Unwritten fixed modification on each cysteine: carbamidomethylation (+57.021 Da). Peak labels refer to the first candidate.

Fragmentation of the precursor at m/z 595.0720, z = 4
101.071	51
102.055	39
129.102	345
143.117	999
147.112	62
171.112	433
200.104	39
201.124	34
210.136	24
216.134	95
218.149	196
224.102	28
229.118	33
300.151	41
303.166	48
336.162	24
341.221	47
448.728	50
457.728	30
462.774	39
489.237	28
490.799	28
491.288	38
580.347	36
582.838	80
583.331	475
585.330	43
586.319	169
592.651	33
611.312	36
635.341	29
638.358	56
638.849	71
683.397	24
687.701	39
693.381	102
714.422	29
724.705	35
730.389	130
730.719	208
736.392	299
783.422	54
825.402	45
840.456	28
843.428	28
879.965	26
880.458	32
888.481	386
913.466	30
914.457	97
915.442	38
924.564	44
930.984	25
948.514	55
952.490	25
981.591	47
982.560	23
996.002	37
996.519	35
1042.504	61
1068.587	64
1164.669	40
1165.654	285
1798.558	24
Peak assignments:
y(1) 147.112
y(2) 218.149
y(6) 586.319
y(7) 714.422
y(9) 924.564
y(9)^2 462.774
y(10) 981.591
y(10)^2 491.288
y(11) 1068.587
y(12) 1165.654
y(12)^2 583.331
y(16)^2 783.422
y(18)^2 888.481
y(18)^3 592.651
y(21)^3 693.381
y(22)^3 736.392
b(2) 171.112
b(3) 300.151
y(1)-H2O 129.102
y(2)-NH3 201.124
y(13)-H2O^2 638.358
y(13)-NH3^2 638.849
y(18)-NH3^2 879.965
a(2) 143.117
internal AQ 200.104
internal SK 216.134
internal VE 229.118
internal SSK 303.166
internal PSGPLK 580.347
internal PLSNAQ 611.312
immonium Q 101.071
immonium E 102.055
Best match: AVESSKPLSNAQPSGPLKPVGN(+0.98)AK (confident)
Molecular formula: C103H173N29O35; Intensity explained: 76%; Bonds covered: 12 of 23; Source protein: Myosin light chain kinase, smooth muscle (MYLK, Q15746); Residues: 1007-1030; Species: Homo sapiens; Neutral mass: 2376.259 Da

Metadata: The analysed material came from Homo sapiens. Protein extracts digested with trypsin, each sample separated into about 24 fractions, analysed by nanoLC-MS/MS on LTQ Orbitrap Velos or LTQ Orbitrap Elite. Protein cleavage by trypsin. These are HCD spectra.